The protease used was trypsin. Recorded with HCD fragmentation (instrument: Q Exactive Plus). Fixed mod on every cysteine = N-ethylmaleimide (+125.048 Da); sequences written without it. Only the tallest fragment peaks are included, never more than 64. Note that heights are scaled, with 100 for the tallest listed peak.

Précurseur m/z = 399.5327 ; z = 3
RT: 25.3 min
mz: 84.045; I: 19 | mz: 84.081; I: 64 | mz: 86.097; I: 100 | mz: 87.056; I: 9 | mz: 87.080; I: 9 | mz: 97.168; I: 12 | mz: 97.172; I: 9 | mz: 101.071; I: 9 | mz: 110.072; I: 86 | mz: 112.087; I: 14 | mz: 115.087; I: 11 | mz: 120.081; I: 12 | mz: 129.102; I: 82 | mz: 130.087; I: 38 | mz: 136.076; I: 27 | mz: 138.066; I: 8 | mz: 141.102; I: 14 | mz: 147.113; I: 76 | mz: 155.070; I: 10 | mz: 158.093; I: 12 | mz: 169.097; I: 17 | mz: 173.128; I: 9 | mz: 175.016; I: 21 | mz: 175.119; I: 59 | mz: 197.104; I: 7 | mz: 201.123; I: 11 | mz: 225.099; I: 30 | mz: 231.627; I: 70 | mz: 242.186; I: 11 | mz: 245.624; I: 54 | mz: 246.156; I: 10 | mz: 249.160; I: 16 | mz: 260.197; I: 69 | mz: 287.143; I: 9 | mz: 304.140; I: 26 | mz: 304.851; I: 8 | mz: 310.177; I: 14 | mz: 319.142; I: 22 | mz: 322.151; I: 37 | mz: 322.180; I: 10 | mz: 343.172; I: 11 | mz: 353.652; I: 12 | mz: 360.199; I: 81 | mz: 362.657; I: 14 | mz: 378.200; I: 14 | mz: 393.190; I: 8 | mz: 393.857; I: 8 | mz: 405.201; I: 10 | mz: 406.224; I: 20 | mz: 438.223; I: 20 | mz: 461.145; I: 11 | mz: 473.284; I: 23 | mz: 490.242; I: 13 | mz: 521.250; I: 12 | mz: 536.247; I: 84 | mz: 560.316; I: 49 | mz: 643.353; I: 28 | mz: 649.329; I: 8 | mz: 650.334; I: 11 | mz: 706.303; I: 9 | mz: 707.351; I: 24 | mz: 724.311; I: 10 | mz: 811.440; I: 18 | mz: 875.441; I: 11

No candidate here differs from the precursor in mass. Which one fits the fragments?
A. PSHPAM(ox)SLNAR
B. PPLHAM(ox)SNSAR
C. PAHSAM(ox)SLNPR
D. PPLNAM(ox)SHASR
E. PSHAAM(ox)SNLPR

A
Count of matched b and y ions: 14 for A, 2 for B, 3 for C, 1 for D and 5 for E.

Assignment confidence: near certain
Assigned peaks: Imm-L/I (86.097), Imm-N (87.056), Imm-H (110.072), Imm-R-NH3 (112.087), internal PA-CO (141.102), y1-NH3 (158.093), internal PA (169.097), internal SL-CO (173.128), y1 (175.119), internal SH-CO (197.104), internal SL (201.123), internal SH (225.099), b5²⁺ (245.624), y2 (246.156), b3-H2O (304.140), b6²⁺ (319.142), b3 (322.151), y3-NH3 (343.172), b7-H2O²⁺ (353.652), y3 (360.199), b7²⁺ (362.657), precursor-CH4SO³⁺ (378.200), internal SHPA (393.190), precursor-NH3³⁺ (393.857), y8-CH4SO²⁺ (406.224), y8²⁺ (438.223), y4 (473.284), b5 (490.242), y5 (560.316), y6-CH4SO (643.353), b7-H2O (706.303), y6 (707.351), b7 (724.311), y8-CH4SO (811.440), y8 (875.441)